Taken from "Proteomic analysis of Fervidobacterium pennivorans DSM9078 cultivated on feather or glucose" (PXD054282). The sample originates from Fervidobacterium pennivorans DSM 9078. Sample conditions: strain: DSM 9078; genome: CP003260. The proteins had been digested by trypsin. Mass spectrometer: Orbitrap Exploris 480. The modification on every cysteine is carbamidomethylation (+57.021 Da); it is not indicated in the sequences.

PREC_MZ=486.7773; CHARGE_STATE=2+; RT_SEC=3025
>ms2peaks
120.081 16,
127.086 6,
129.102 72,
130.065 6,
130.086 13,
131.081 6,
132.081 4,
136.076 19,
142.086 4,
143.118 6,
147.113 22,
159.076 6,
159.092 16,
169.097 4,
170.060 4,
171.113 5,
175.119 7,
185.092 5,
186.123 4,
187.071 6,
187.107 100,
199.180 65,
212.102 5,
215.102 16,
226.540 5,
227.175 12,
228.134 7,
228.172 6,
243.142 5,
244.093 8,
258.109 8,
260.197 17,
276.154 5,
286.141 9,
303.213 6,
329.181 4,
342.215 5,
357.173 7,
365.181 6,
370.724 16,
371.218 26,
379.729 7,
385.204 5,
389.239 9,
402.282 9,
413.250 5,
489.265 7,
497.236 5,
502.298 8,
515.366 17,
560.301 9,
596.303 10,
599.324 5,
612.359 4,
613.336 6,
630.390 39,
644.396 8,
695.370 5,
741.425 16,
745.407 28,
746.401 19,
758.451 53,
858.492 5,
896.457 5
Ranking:
#1 DVQDIVRK, probability 0.99
Mods: none
Theoretical neutral mass: 971.5400 Da
Intensity explained: 48%
Backbone bonds with an ion: 6 of 7
Protein match: S-adenosylmethionine synthase (metK, H9UAG0)
Position in protein: 63-70
Precursor neutral mass: 971.540 Da
Termini: one end was not made by the enzyme
Order not fixed by the main ion series: D1-V2
Fragment matches:
  129.102 y1-H2O
  130.086 y1-NH3
  147.113 y1
  187.107 a2
  215.102 b2
  303.213 y2
  370.724 y6-H2O++
  371.218 y6-NH3++
  379.729 y6++
  402.282 y3
  515.366 y4
  630.390 y5
  741.425 y6-NH3
  758.451 y6